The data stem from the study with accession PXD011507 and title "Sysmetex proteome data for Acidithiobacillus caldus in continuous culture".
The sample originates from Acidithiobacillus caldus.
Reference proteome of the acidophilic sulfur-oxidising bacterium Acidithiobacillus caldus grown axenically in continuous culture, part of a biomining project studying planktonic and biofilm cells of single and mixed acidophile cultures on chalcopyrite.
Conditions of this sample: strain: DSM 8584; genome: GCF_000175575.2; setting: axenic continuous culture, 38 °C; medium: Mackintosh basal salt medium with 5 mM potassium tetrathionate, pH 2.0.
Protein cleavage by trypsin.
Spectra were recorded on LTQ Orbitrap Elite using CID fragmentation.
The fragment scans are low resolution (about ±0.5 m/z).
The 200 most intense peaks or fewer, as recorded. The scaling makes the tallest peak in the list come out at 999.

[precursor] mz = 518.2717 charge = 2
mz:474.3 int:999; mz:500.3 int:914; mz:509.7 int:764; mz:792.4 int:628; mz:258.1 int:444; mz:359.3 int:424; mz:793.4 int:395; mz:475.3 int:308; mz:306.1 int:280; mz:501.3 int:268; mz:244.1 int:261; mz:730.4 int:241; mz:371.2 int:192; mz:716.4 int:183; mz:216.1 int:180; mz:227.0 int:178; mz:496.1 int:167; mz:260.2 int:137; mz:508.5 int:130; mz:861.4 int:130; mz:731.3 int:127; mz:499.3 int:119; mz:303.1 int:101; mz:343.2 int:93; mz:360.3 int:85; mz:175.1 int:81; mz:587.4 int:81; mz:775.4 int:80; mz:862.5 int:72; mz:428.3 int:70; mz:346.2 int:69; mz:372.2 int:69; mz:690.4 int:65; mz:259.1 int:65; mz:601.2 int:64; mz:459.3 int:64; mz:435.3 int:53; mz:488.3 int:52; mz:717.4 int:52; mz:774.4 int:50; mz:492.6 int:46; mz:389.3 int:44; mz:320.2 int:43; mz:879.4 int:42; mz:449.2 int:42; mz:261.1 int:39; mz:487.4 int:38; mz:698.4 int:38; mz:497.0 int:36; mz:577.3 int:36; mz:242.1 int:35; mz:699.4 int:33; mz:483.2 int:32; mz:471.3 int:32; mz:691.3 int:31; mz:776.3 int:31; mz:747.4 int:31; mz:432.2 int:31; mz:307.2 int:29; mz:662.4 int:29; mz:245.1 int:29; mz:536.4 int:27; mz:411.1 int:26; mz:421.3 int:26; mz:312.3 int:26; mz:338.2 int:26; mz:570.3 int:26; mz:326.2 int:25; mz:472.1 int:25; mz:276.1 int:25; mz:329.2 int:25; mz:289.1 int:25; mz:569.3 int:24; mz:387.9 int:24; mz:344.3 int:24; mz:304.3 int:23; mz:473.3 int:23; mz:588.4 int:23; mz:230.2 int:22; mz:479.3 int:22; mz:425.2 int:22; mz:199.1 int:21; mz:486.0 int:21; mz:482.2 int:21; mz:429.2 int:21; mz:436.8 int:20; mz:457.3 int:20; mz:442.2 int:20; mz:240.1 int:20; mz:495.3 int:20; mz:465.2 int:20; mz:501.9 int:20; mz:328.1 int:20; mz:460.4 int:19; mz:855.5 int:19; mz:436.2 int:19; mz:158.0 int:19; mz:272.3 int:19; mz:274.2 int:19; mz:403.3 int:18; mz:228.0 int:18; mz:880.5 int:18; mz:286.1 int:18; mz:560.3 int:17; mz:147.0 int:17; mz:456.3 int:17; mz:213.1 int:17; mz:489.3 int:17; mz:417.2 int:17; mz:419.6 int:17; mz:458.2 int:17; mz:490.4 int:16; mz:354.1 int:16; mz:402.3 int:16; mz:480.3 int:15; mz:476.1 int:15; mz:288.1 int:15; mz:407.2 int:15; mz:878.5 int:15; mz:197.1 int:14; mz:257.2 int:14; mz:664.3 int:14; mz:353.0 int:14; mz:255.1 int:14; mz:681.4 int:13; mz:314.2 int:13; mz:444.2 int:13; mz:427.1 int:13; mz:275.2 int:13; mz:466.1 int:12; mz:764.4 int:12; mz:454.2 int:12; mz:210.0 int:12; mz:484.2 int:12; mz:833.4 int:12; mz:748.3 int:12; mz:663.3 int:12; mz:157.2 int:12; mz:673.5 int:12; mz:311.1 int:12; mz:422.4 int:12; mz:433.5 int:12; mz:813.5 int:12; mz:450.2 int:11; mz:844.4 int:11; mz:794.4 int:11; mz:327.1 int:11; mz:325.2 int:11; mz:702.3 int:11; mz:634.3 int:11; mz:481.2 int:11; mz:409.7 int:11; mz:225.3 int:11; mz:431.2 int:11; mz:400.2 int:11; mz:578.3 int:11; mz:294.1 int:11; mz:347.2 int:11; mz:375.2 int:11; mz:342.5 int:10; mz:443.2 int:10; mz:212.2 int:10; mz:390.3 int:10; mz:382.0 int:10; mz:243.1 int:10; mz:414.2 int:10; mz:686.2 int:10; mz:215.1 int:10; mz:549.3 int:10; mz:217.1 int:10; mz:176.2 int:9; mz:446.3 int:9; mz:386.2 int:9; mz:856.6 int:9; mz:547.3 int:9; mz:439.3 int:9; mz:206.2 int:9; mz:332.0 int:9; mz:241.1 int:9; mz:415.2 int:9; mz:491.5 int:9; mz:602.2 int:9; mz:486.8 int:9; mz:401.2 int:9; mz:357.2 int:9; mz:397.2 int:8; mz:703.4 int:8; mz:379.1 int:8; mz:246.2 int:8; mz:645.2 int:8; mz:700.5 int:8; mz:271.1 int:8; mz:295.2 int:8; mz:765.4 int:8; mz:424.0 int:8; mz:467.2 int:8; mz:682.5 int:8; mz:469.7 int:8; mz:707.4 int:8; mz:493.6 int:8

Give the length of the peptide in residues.
8 residues long.

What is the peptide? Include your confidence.
YREQLGNR, probability 99%

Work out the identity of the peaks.
- y_1 +R, 175.1
- y_3 +GN, 346.2
- y_4 +L, 459.3
- y_5 +Q, 587.4
- y_6 +E, 716.4
- b_2 +YR, 320.2
- b_3 +E, 449.2
- b_4 +Q, 577.3
- b_5 +L, 690.4
- b_6 +G, 747.4
- b_7 +N, 861.4
- y_3-NH3, 329.2
- y_6-H2O, 698.4
- b_2-NH3, 303.1
- b_3-NH3, 432.2
- b_6-NH3, 730.4
- a_3, 421.3
- p-H2O^2, 509.7
- b_3 13C, 450.2
- y_4 13C, 460.4
- b_4 13C, 578.3
- y_5 13C, 588.4
- b_5 13C, 691.3
- y_6 13C, 717.4
- b_6-NH3 13C, 731.3
- b_6 13C, 748.3
- b_7 13C, 862.5